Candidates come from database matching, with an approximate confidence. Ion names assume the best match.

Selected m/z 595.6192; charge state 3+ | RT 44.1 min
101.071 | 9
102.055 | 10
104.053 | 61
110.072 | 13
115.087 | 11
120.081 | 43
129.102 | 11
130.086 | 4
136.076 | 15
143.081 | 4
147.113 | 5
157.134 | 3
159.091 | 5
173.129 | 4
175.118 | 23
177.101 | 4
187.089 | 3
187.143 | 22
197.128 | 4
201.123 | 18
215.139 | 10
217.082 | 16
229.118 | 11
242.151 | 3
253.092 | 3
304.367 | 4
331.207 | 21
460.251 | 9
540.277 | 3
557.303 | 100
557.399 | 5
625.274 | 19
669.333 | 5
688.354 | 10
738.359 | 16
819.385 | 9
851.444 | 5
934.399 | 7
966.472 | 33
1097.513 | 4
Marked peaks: 102.055: immonium E, 104.053: immonium M, 110.072: immonium H, 115.087: a(2), 143.081: b(2), 175.118: y(1), 201.123: int DI-CO, 229.118: int DI, 242.151: b(3), 253.092: int HD, 331.207: y(3), 460.251: y(4), 540.277: y(5)-NH3, 557.303: y(5), 625.274: b(6), 738.359: b(7), 819.385: y(7), 851.444: b(8), 934.399: y(8), 966.472: b(9), 1097.513: b(10)
Top candidate: AAVMHDIIDMMPEGVR, 99%
Mods: none
Error: -3.4 ppm
Matched intensity: 68%
Bond coverage: 11 of 15
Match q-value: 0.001
Protein match: PROCN domain-containing protein (PCOR1329_LOCUS84103, A0ABN9YFG4)
Measured neutral mass: 1783.836 Da
Residues the ladder does not order: M4-D6, G14-V15

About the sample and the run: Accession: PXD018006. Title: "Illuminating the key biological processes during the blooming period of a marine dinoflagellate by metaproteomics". The sample under study is from Prorocentrum donghaiense. Sample details: material: cells (field phytoplankton); setting: coastal sea, dinoflagellate bloom area; extract: tryptic peptides, high-pH reversed-phase fraction. Protease for the digest: trypsin. Recorded with HCD fragmentation (instrument: Q Exactive HF).